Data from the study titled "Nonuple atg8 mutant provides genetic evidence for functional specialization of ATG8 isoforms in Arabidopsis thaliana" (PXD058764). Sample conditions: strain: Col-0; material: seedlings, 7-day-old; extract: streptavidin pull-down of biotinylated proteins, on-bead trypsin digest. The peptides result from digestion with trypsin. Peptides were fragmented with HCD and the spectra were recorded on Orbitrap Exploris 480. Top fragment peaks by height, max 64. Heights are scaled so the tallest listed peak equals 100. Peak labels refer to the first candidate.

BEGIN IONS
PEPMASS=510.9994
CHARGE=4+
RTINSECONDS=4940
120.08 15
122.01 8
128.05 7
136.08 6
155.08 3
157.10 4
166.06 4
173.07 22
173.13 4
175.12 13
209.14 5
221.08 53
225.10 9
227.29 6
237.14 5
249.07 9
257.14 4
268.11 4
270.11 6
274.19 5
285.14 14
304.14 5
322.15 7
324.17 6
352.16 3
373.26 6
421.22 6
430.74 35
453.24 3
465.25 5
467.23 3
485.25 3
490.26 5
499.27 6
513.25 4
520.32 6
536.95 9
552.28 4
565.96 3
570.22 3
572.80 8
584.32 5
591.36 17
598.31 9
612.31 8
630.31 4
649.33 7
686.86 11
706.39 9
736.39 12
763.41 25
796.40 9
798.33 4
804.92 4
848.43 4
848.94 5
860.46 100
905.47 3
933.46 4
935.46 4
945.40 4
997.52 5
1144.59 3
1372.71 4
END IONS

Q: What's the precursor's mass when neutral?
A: 2039.968 Da [(m/z − 1.00728) × 4].

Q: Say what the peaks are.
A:
mz,ion
120.08,Imm-F
155.08,internal PG
175.12,y1
209.14,internal HV-CO
221.08,a2
225.10,internal SH
237.14,internal HV
249.07,b2
257.14,internal FH-CO
270.11,internal PGD
274.19,y2
285.14,internal FH
304.14,internal PSH-H2O
322.15,internal PSH
324.17,internal SHV
373.26,y3
421.22,internal PSHV
430.74,y8++
465.25,internal HVLD
490.26,y9-H2O++
499.27,y9++
513.25,internal LDFH
520.32,y4
536.95,y14+++
565.96,y15+++
570.22,b5
572.80,y10++
591.36,y5
598.31,y16+++
630.31,y11++
649.33,internal PSHVLD
686.86,y12++
706.39,y6
736.39,y13++
763.41,y7
796.40,y14-NH3++
804.92,y14++
848.43,y15++
848.94,y15++ 13C
860.46,y8
997.52,y9
1144.59,y10
1372.71,y12

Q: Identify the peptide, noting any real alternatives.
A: VC(mmts)PSHVLDFHPGDAFVVR
Probability correct: 0.99

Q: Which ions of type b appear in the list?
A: b2 and b5.

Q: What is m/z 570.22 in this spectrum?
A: What appears at m/z 570.22 is b5, namely the first 5 residues (VCPSH), charge 1+.